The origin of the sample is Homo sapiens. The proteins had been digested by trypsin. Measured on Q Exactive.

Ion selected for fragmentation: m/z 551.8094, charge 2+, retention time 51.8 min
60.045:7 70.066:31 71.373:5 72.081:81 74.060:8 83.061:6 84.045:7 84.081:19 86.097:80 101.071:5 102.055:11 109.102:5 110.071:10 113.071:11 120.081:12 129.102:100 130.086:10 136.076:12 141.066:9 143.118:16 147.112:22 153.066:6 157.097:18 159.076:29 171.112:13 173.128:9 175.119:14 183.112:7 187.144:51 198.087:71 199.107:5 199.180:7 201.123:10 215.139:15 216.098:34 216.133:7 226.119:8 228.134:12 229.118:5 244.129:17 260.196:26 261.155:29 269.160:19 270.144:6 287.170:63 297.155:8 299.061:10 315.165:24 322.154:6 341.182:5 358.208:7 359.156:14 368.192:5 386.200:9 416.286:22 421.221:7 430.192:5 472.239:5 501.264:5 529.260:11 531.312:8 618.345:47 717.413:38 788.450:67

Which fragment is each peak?
* 60.045 = immonium S
* 72.081 = immonium V
* 84.081 = immonium K-NH3
* 86.097 = immonium L/I
* 129.102 = y1-H2O
* 130.086 = y1-NH3
* 141.066 = b2-H2O
* 143.118 = internal-VA-CO
* 147.112 = y1
* 157.097 = internal-GV
* 159.076 = b2
* 171.112 = internal-VA
* 198.087 = b3-H2O
* 216.098 = b3
* 226.119 = internal-SGV-H2O
* 228.134 = internal-GVA
* 244.129 = internal-SGV
* 260.196 = y2
* 287.170 = a4
* 297.155 = b4-H2O
* 315.165 = b4
* 358.208 = a5
* 359.156 = internal-VSDG
* 368.192 = b5-H2O
* 386.200 = b5
* 416.286 = y4
* 531.312 = y5
* 618.345 = y6
* 717.413 = y7
* 788.450 = y8

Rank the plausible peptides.
ASGVAVSDGVIK
Probability correct: 0.99

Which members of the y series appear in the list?
y1, y2, y4, y5, y6, y7 and y8.

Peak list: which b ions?
b2, b3, b4 and b5.

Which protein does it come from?
Cofilin-1 (CFL1, P23528), residues 2 to 13.